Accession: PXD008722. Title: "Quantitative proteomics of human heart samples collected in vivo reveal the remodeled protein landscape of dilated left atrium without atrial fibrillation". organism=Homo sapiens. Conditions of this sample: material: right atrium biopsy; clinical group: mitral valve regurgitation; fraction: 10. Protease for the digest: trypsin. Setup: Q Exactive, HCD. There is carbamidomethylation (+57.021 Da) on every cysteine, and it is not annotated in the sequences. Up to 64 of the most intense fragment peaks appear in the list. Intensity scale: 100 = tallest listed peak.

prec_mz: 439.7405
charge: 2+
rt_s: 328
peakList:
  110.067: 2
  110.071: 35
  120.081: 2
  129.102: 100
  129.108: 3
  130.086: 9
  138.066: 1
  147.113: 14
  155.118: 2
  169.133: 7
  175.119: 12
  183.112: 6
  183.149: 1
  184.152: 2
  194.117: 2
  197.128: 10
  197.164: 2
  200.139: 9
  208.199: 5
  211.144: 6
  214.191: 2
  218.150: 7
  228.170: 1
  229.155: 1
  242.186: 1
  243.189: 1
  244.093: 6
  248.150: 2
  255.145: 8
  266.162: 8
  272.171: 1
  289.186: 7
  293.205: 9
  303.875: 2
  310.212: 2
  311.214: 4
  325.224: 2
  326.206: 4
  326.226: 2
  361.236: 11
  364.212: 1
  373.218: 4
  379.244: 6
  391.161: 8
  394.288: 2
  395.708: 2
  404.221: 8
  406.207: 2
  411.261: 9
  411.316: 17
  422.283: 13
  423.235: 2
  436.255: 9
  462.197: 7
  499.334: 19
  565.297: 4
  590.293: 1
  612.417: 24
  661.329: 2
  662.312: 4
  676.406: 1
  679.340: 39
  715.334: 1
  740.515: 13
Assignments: 147.113 = y1 +K | 218.150 = y2 +A | 289.186 = y3 +A | 436.255 = y4 +F | 565.297 = y5 +E | 679.340 = y6 +N | 404.221 = y7^2 +K | 200.139 = b2 +AK | 590.293 = b5 +NEF | 661.329 = b6 +A | 129.102 = y1-H2O | 130.086 = y1-NH3 | 662.312 = y6-NH3 | 395.708 = y7-NH3^2 | 183.112 = b2-NH3 | 715.334 = b7-NH3 | 391.161 = internal NEF | 462.197 = internal NEFA | 120.081 = imm(F)
Proposed sequence: AKNEFAAK
Match confidence: very high, 99%
Not ruled out: none
Modified residues: none; Formula: C39H63N11O12; Monoisotopic mass: 877.4658 Da; Precursor error: +0.8 ppm; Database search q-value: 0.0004; Species: Homo sapiens; Precursor neutral mass: 877.466 Da; Order not fixed by the main ion series: none